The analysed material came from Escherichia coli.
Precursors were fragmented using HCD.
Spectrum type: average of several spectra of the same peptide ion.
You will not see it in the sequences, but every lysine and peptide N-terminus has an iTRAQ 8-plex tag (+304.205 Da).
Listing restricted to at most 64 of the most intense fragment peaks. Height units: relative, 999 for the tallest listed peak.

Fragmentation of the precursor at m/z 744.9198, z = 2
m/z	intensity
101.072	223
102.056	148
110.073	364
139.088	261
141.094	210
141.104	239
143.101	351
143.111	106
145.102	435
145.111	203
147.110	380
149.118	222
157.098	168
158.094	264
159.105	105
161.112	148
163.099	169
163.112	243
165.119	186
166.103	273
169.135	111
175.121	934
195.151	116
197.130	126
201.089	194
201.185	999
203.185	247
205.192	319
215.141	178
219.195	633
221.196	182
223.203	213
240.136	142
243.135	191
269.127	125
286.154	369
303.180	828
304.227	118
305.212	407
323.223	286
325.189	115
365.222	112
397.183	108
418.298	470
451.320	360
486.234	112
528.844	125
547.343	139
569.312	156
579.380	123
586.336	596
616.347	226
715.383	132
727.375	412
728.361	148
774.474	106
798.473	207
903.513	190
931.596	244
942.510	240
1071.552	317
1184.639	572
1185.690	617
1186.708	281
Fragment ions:
| m/z | ion |
|---|---|
| 175.121 | y1 +R |
| 586.336 | y5 |
| 715.383 | y6 +E |
| 942.510 | y8 +NI |
| 1071.552 | y9 +E |
| 418.298 | b1 +L |
| 547.343 | b2 +E |
| 774.474 | b4 +NI |
| 903.513 | b5 +E |
| 158.094 | y1-NH3 |
| 569.312 | y5-NH3 |
| 325.189 | int(PVQ) |
| 101.072 | imm(Q) |
| 102.056 | imm(E) |
| 305.212 | whole tag |
Candidate peptides: {"LENIEPVQSR": "98%"}
Modifications: only the fixed ones
Molecular formula: C57[13C]7H109N18[15N]O21
Calculated mass: 1487.8251 Da
Cleavages seen: 5 of 9
Taxon: Escherichia coli